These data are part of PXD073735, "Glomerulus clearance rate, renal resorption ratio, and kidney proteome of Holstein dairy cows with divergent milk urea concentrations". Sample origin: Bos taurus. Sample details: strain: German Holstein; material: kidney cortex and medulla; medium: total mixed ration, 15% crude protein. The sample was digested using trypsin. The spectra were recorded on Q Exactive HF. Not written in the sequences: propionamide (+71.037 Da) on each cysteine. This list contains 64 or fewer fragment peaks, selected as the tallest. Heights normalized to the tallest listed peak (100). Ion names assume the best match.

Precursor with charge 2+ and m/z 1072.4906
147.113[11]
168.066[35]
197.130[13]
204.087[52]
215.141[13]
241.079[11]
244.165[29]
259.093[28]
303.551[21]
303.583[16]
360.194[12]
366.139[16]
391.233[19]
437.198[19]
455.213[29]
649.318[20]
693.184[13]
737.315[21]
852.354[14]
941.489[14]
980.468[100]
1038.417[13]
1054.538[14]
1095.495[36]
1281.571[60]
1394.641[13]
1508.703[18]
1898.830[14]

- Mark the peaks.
  y1 (147.113), y2 (244.165), y3 (391.233), y5 (649.318), y8 (980.468), y9 (1095.495), y10 (1281.571), y11 (1394.641), y12 (1508.703), b2 (259.093), b2-H2O (241.079), b4-H2O (455.213), internal LT-H2O (197.130), internal LT (215.141), internal PAYEEF (737.315)

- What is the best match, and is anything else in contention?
  EELTYNIWDPAYEEFPK
Confidence: very likely, 90%

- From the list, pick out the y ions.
  y1, y2, y3, y5, y8, y9, y10, y11 and y12.